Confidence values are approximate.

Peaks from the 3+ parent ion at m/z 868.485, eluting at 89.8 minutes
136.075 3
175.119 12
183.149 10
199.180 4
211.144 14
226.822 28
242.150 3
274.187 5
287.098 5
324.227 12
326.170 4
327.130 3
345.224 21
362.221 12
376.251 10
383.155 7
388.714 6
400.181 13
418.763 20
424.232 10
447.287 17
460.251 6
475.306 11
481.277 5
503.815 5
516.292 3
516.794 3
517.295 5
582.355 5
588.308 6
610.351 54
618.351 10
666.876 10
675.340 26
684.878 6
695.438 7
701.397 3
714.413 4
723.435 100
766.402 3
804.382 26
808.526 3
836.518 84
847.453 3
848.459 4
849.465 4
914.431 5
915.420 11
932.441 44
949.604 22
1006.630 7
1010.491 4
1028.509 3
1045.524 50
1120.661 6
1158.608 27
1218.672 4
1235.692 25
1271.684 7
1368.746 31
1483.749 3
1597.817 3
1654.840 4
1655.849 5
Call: (+304.21)-AAYLLLGNDPLLLQESQDAVR (confidence 99%)
Elemental formula: C110[13C]7H192N28[15N]2O36
Calculated mass: 2602.4291 Da
Order not fixed by the main ion series: none
Peak annotations: 136.075: Imm-Y | 175.119: y1 | 183.149: int(PL-CO) | 211.144: int(PL) | 242.150: int(LQ) | 274.187: y2 | 287.098: int(GND) | 324.227: int(PLL) | 326.170: int(DPL) | 327.130: int(NDP) | 345.224: y3 | 376.251: b1 | 400.181: int(LGND) | 447.287: b2 | 460.251: y4 | 582.355: a3 | 588.308: y5 | 610.351: b3 | 675.340: y6 | 684.878: y12++ | 695.438: a4 | 723.435: b4 | 804.382: y7 | 808.526: a5 | 836.518: b5 | 914.431: y8-H2O | 915.420: y8-NH3 | 932.441: y8 | 949.604: b6 | 1006.630: b7 | 1045.524: y9 | 1120.661: b8 | 1158.608: y10 | 1218.672: b9-NH3 | 1235.692: b9 | 1271.684: y11 | 1368.746: y12 | 1597.817: y14 | 1654.840: y15 | 1655.849: y15 13C

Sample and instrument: enzyme=trypsin. The mass spectrometer used for acquisition was Orbitrap Fusion Lumos.